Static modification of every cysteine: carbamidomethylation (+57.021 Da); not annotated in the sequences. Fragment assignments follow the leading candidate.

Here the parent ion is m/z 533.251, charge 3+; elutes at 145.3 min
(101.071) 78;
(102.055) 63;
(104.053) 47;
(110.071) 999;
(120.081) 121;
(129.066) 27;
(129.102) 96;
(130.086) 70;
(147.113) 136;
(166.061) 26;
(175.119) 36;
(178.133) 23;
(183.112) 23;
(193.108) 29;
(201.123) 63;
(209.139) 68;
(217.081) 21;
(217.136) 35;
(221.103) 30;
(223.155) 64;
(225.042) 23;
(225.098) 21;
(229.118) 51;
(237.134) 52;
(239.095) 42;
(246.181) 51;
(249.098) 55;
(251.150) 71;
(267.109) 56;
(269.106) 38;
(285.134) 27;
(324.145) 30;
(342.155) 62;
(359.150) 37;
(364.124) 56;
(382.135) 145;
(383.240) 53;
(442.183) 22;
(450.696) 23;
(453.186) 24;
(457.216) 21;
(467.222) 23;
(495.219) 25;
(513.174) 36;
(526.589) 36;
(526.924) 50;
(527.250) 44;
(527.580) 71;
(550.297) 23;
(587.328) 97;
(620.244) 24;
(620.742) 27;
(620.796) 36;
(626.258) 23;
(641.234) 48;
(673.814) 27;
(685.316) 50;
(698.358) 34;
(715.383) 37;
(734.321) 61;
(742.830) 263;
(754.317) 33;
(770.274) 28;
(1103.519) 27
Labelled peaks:
147.113,y1 +K
246.181,y2 +V
383.240,y3 +H
587.328,y5 +GF
715.383,y6 +Q
1103.519,y9 +MQE
620.796,y10^2 +H
685.316,y11^2 +E
457.216,y11^3
742.830,y12^2 +D
229.118,b2 +ID
495.219,b4 +EH
626.258,b5 +M
754.317,b6 +Q
442.183,b7^2 +E
129.102,y1-H2O
130.086,y1-NH3
698.358,y6-NH3
734.321,y12-NH3^2
201.123,a2
467.222,a4
527.250,precursor-H2O^3
527.580,precursor-NH3^3
209.139,internal HV-CO
237.134,internal HV
249.098,internal EH-H2O
267.109,internal EH
269.106,internal HM
285.134,internal FH
342.155,internal GFH
364.124,internal DEH-H2O
382.135,internal DEH
513.174,internal DEHM
101.071,Imm-Q
102.055,Imm-E
104.053,Imm-M
110.071,Imm-H
120.081,Imm-F
Leading candidate: IDEHMQEQGFHVK
Chance of being right: 0.99
Alternative assignments: none
Mods: none
Chemical formula: C69H104N20O22S
Intensity explained: 80%
Bonds covered: 11 of 12
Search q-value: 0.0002
Observed mass: 1596.731 Da

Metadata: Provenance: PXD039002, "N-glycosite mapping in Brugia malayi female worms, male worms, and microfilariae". The sample is from Brugia malayi. The study maps N-linked glycosylation sites across the proteome of the filarial parasite Brugia malayi at three host stages: adult female worms, adult male worms and microfilariae. Tryptic peptides were deglycosylated with PNGase F in 18O water, either without enrichment (total) or after Fbs1-GYR enrichment of N-glycopeptides. Each stage sample was a pooled lysate analysed in technical triplicate. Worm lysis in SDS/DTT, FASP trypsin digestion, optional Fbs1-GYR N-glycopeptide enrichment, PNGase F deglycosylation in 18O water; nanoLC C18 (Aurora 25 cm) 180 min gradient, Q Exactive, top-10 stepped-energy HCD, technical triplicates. Sample details: material: whole worms; time: adult male; treatment: PNGase F deglycosylation in 18O water; extract: total tryptic peptides (no enrichment). enzyme=trypsin. The data come from Q Exactive.